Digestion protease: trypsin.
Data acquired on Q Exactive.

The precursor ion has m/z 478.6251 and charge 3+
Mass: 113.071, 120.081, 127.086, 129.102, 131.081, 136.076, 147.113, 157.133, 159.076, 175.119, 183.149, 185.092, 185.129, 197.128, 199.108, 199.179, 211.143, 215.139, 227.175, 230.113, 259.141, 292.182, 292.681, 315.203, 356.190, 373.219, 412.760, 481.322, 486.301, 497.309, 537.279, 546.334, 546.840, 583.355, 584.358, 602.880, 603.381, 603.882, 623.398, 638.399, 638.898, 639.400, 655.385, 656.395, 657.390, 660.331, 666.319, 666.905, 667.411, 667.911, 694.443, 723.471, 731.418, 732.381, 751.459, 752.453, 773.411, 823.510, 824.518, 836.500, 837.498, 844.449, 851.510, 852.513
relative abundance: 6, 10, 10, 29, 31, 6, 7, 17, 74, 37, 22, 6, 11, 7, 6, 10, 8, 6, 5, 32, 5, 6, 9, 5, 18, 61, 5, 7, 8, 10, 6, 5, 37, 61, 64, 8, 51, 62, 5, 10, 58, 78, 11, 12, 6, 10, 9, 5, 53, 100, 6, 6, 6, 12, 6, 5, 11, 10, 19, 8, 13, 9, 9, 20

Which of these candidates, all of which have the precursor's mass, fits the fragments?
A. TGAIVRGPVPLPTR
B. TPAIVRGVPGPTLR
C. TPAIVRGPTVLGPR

(A)

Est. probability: 99%
Fragment annotation: y1 (175.119), y3 (373.219), y4 (486.301), y5 (583.355), y5++ (292.182), y8 (836.500), y10++ (546.334), y11++ (602.880), y12++ (638.399), y13++ (666.905), b2 (159.076), b3 (230.113), b7 (655.385), b9 (851.510), y2-NH3 (259.141), y3-NH3 (356.190), a2 (131.081), a9 (823.510)